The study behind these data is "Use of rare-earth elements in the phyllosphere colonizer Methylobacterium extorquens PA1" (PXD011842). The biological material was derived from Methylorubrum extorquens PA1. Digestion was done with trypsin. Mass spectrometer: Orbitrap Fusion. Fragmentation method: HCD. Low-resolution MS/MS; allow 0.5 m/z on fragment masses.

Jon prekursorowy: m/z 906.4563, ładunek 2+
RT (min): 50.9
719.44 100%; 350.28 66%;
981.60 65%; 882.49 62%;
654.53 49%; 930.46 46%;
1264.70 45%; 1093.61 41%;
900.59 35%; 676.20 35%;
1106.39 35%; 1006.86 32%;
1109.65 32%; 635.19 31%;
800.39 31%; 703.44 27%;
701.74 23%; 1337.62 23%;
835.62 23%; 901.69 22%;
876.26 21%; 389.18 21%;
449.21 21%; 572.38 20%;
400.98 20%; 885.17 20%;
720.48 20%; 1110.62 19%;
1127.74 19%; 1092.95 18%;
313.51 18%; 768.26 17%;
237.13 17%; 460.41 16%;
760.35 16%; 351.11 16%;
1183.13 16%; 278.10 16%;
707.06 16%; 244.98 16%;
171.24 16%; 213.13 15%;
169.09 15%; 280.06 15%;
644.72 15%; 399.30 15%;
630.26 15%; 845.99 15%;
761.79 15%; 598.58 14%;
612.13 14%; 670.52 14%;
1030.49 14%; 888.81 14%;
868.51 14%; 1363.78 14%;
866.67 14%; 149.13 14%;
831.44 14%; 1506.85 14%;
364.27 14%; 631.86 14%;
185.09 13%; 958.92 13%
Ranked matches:
#1 SKGAMEVQVYPGSSLMK	0.90
Molecular formula: C78H130N20O25S2
Intensity explained: 32%
Bonds covered: 6 of 16
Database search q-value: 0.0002
Protein match: C4-dicarboxylate ABC transporter (dctP, A0A1S1P477)
Peak assignments:
- y2, 278.10
- y7, 719.44
- y8, 882.49
- y9, 981.60
- y10, 1109.65
- y12, 1337.62
- b7, 703.44
- b8, 831.44
- b9, 930.46
- b10, 1093.61
- y4-H2O, 460.41
- a15, 1506.85
- y7 13C, 720.48
- y10 13C, 1110.62